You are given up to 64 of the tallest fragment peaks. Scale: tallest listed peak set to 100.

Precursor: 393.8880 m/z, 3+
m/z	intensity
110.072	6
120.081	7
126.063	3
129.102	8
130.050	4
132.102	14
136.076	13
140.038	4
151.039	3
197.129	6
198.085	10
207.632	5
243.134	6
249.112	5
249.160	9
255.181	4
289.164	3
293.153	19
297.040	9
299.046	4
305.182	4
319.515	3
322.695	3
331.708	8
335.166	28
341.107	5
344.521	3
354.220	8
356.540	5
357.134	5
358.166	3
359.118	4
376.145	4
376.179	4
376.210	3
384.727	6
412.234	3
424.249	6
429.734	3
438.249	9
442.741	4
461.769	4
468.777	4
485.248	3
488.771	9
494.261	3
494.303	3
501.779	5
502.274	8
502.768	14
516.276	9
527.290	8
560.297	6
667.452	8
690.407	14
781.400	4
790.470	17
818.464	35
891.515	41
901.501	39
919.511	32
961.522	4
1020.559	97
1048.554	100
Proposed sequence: RTRYIQTEL, probability 99%
Modified residues: none; Formula: C51H86N16O16; Backbone bonds with an ion: 6 of 8; Observed mass: 1178.642 Da; Residues whose order the peaks leave open: R1-R3
Assigned peaks:
y1	132.102
immonium Y	136.076
b3(2+)	207.632
y2-H2O	243.134
b4(2+)	289.164
b4-NH3	560.297
b5	690.407
a6	790.470
b6	818.464
a7	891.515
b7-H2O	901.501
b7	919.511
a8	1020.559
b8	1048.554

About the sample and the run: Sample source (organism): Homo sapiens. Conditions of this sample: material: primary tumor tissue (colon); clinical group: colorectal adenocarcinoma; extract: HLA class I peptides (W6/32 immunoprecipitation). Measurement was carried out with no protease digestion. MS instrument: Orbitrap Ascend.